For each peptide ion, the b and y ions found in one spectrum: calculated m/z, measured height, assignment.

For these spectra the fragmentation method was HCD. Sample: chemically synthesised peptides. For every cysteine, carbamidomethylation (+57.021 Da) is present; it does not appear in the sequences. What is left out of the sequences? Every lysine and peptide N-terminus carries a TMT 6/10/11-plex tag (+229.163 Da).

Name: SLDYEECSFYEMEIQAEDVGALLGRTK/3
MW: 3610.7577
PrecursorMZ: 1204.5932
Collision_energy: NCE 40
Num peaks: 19
317.202 20 b1
376.276 48 y1
430.286 15 b2
477.323 23 y2
545.313 100 b3
572.374 50 y9++
690.446 20 y4
708.377 33 b4
837.419 66 b5
966.462 47 b6
1044.673 31 y8
1126.492 16 b7
1143.741 57 y9
1213.524 29 b8
1258.768 17 y10
1360.593 36 b9
1387.811 18 y11
1458.848 23 y12
1586.906 16 y13

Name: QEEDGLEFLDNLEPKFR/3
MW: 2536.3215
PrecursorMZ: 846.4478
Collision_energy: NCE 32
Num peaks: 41
120.081 48 imm. F
175.119 26 y1
322.187 7 y2
358.229 31 b1
388.753 77 y4++
453.274 9 y5++
487.271 25 b2
509.816 10 y6++
566.837 100 y7++
616.314 18 b3
624.351 10 y8++
679.445 2 y3
680.893 8 y9++
731.341 62 b4
754.427 18 y10++
776.498 68 y4
788.362 55 b5
818.948 6 y11++
875.490 2 y12++
901.446 40 b6
904.001 26 y13++
905.541 22 y5
961.515 6 y14++
1018.625 10 y6
1026.036 3 y15++
1030.489 71 b7
1090.557 7 y16++
1108.578 1 b15++
1132.668 20 y7
1177.557 22 b8
1182.112 11 b16++
1247.695 22 y8
1290.641 5 b9
1360.779 11 y9
1405.668 21 b10
1507.847 7 y10
1519.711 4 b11
1632.795 3 b12
1636.890 4 y11
1761.838 4 b13
1806.995 2 y13

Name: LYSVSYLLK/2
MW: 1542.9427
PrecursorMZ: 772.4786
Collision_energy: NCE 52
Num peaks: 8
343.254 100 b1
376.276 30 y1
489.360 12 y2
506.318 43 b2
593.350 40 b3
602.444 4 y3
692.418 10 b4
779.450 11 b5

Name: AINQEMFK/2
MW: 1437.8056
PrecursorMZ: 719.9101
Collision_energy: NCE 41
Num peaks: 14
301.207 100 b1
376.276 41 y1
414.291 34 b2
523.344 27 y2
528.334 29 b3
654.385 27 y3
656.393 23 b4
783.427 13 y4
785.435 42 b5
911.486 7 y5
916.476 15 b6
1025.529 12 y6
1063.544 3 b7
1138.613 6 y7

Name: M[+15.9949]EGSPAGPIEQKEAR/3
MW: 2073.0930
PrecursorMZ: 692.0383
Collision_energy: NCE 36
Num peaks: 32
175.119 55 y1
246.156 100 y2
366.732 4 y4++
375.199 9 y3
377.206 13 b1
430.761 43 y5++
495.283 9 y6++
506.248 9 b2
563.270 4 b3
600.351 40 y8++
628.862 38 y9++
650.302 30 b4
664.380 11 y10++
712.907 98 y11++
732.457 6 y4
756.423 19 y12++
784.933 60 y13++
849.455 51 y14++
850.458 23 b12++
860.515 15 y5
875.413 30 b7
914.979 15 b13++
950.498 9 b14++
989.558 19 y6
1102.642 9 y7
1199.695 17 y8
1214.592 4 b10
1256.716 21 y9
1327.753 9 y10
1424.806 21 y11
1568.859 4 y13
1697.902 6 y14

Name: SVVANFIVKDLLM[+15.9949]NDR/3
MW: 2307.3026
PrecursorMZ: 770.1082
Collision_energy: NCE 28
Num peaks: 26
175.119 78 y1
290.146 4 y2
317.202 10 b1
404.189 7 y3
416.271 11 b2
515.339 9 b3
551.224 4 y4
586.376 5 b4
625.342 4 y8++
664.308 4 y5
674.876 8 y9++
700.419 7 b5
708.953 28 b9++
731.418 7 y10++
766.466 100 b10++
777.392 31 y6
804.953 3 y11++
823.008 16 b11++
847.488 9 b6
879.550 14 b12++
892.419 5 y7
947.027 8 y14++
953.068 6 b13++
960.572 4 b7
996.561 5 y15++
1067.603 44 b15++

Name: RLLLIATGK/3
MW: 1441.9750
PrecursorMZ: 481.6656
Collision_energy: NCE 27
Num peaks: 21
193.639 3 b1++
250.181 3 b2++
267.676 27 y3++
303.195 7 y4++
306.723 8 b3++
359.737 1 y5++
363.265 35 b4++
376.276 15 y1
386.271 1 b1
419.807 88 b5++
433.297 74 y2
455.326 100 b6++
505.850 48 b7++
534.345 75 y3
605.382 50 y4
612.439 2 b3
718.466 8 y5
725.523 9 b4
831.550 2 y6
838.608 7 b5
909.645 4 b6

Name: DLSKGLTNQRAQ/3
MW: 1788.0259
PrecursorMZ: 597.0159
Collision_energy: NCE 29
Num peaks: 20
147.076 42 y1
218.114 32 y2
345.197 100 b1
374.215 9 y3
451.789 39 b4++
458.281 19 b2
480.300 36 b5++
502.273 11 y4
536.842 78 b6++
545.313 15 b3
587.366 61 b7++
616.316 12 y5
622.867 14 y9++
644.387 44 b8++
666.383 28 y10++
708.417 31 b9++
717.364 14 y6
722.925 59 y11++
830.448 7 y7
887.469 14 y8

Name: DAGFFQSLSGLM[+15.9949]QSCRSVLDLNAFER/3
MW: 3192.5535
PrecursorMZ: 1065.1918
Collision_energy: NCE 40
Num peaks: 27
175.119 61 y1
226.119 3 y3++
304.162 6 y2
345.197 54 b1
416.234 20 b2
451.230 5 y3
473.256 30 b3
522.267 10 y4
620.324 66 b4
636.310 11 y5
660.357 3 y11++
749.394 100 y6
767.393 38 b5
783.888 2 y13++
847.918 4 y14++
864.421 14 y7
895.451 28 b6
977.505 17 y8
982.483 22 b7
1076.573 10 y9
1095.567 10 b8
1163.605 18 y10
1182.599 15 b9
1239.621 11 b10
1287.626 4 y22++
1352.705 4 b11
1479.737 5 y12

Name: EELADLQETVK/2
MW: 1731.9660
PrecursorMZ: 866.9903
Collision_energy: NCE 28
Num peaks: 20
359.213 34 b1
376.276 81 y1
475.344 19 y2
488.255 46 b2
576.392 38 y3
601.339 38 b3
672.377 29 b4
705.434 23 y4
787.404 100 b5
833.493 24 y5
900.488 27 b6
946.577 59 y6
1028.546 12 b7
1061.604 16 y7
1132.641 18 y8
1157.589 13 b8
1245.725 10 y9
1258.636 8 b9
1357.705 7 b10
1374.768 7 y10

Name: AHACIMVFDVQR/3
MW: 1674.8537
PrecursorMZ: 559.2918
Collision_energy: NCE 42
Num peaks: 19
175.119 39 y1
219.637 51 b2++
255.155 26 b3++
301.207 32 b1
303.178 8 y2
335.171 100 b4++
391.713 15 b5++
402.246 65 y3
438.266 85 b2
457.233 2 b6++
509.303 69 b3
517.273 16 y4
664.341 38 y5
669.334 32 b4
763.410 28 y6
782.418 7 b5
894.450 27 y7
913.459 2 b6
1007.534 6 y8

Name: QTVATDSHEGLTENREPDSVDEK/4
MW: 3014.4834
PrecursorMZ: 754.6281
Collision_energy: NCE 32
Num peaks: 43
358.229 4 b1
376.276 10 y1
403.727 1 y5++
459.276 3 b2
505.318 20 y2
509.766 3 y7++
535.277 23 b8++
558.345 8 b3
599.799 49 b9++
620.345 16 y3
623.648 3 b15+++
628.309 28 b10++
666.662 5 b16+++
684.852 11 b11++
695.341 16 y16+++
709.360 18 y10++
719.414 3 y4
724.352 29 y17+++
730.430 6 b5
735.375 4 b12++
737.356 20 b18+++
762.694 3 y18+++
766.366 5 b19+++
773.881 9 y11++
799.389 4 b20+++
799.897 5 b13++
806.446 23 y5
824.405 34 y12++
837.731 6 b21+++
845.457 47 b6
880.746 2 b22+++
880.947 14 y13++
886.761 2 y22+++
909.458 100 y14++
921.473 2 y6
932.489 42 b7
973.979 69 y15++
999.490 3 b16++
1018.525 11 y7
1042.508 7 y16++
1143.538 4 y18++
1147.568 2 y8
1229.580 2 y20++

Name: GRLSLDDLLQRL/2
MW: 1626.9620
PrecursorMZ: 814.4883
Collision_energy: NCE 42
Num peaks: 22
132.102 8 y1
287.192 12 b1
288.203 14 y2
416.262 18 y3
436.264 36 b6++
493.777 100 b7++
529.346 81 y4
550.319 31 b8++
606.861 10 b9++
642.430 88 y5
643.409 22 b4
670.890 21 b10++
756.493 8 b5
757.457 51 y6
871.520 55 b6
985.568 7 y8
986.547 73 b7
1072.600 11 y9
1099.631 7 b8
1185.684 15 y10
1212.715 17 b9
1340.774 9 b10

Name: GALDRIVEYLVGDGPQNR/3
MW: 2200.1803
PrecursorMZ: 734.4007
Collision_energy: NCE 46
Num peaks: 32
175.119 20 y1
287.192 5 b1
289.162 4 y2
358.229 13 b2
371.724 13 b5++
417.220 1 y3
428.266 2 b6++
471.313 15 b3
477.800 3 b7++
514.273 5 y4
542.322 27 b8++
571.295 100 y5
586.340 27 b4
623.853 22 b9++
680.395 15 b10++
686.322 2 y6
729.930 4 b11++
742.441 1 b5
743.343 9 y7
758.440 3 b12++
808.431 2 y14++
815.954 8 b13++
842.411 7 y8
844.464 4 b14++
955.496 4 y9
1083.636 5 b8
1118.559 4 y10
1246.699 2 b9
1247.601 3 y11
1346.670 2 y12
1359.783 2 b10
1459.754 2 y13